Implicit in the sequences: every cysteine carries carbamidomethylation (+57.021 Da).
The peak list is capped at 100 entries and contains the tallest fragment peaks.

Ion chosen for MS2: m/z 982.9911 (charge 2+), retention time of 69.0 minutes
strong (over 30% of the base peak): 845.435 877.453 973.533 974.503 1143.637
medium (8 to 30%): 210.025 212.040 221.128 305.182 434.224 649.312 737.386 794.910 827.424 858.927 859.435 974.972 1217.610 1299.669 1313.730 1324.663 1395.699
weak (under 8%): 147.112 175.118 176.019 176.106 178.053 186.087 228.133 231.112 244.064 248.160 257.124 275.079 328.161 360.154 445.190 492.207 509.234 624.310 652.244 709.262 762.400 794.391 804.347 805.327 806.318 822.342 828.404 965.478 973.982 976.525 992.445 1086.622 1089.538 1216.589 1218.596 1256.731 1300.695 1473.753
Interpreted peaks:
- 147.11: y1 +K
- 248.16: y2 +T
- 305.18: y3 +G
- 434.22: y4 +E
- 649.31: y6 +SQ
- 845.44: y8 +PV
- 973.53: y9 +K
- 1086.62: y10 +I
- 1143.64: y11 +G
- 1256.73: y12 +I
- 1313.73: y13 +G
- 1473.75: y14 +C
- 737.39: y14++
- 858.93: y16++ +EN
- 492.21: b4
- 652.24: b5 +C
- 709.26: b6 +G
- 822.34: b7 +I
- 992.45: b9 +GI
- 1217.61: b11 +KP
- 827.42: y8-H2O
- 828.40: y8-NH3
- 231.11: b2-H2O
- 360.15: b3-H2O
- 804.35: b7-H2O
- 805.33: b7-NH3
- 221.13: a2
- 973.98: parent-H2O++
- 228.13: internal-GIG
- 275.08: internal-NC
- 859.44: y16++ iso1
Best candidate: FTENCGIGIKPVSQEGTK
Conf.: 0.99
Modified residues: only the fixed ones | Monoisotopic mass: 1963.9673 Da | Cleavages seen: 14 of 17 | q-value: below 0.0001 | Residues whose order the peaks leave open: F1-T2, E3-N4, S13-Q14
Looks chimeric with: NAAADKAGQYVPYKGEQR/2 at m/z 983.49, with y1 175.12, b2 186.09, b3 257.12, b4 328.16, y7 877.45, y8 976.53, y11 1324.66, y12 1395.70

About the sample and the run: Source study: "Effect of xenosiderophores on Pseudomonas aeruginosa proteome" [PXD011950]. The sample under study is from Pseudomonas aeruginosa PAO1. The study asks how Pseudomonas aeruginosa changes its proteome when it senses siderophores made by other microbes (xenosiderophores). PAO1 was grown under iron starvation with or without different xenosiderophores, and cell lysates were analysed by shotgun proteomics in biological triplicates. The sample: strain: PAO1; material: cell lysate; medium: iron-starvation medium. Enzyme: trypsin. For these measurements the instrument was Q Exactive.